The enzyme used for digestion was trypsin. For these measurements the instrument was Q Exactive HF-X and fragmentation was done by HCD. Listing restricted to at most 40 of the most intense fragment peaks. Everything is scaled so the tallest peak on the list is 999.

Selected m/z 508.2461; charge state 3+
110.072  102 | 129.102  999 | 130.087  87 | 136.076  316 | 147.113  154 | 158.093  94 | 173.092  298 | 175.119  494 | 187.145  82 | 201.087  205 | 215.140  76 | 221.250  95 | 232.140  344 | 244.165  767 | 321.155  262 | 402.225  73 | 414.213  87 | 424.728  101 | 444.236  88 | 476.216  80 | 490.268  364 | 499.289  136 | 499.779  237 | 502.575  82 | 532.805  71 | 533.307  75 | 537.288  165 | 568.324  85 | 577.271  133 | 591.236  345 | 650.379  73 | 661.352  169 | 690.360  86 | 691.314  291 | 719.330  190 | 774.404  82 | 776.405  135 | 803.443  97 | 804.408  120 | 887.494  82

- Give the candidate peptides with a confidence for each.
  1) RAEGYNLKDEDGR (prob. 0.99)

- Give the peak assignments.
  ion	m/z
y1	175.119
y2	232.140
y4	476.216
y5	591.236
y6	719.330
b4	414.213
b5	577.271
b6	691.314
b7	804.408
y1-NH3	158.093
a7	776.405
p-NH3^3	502.575
immonium Y	136.076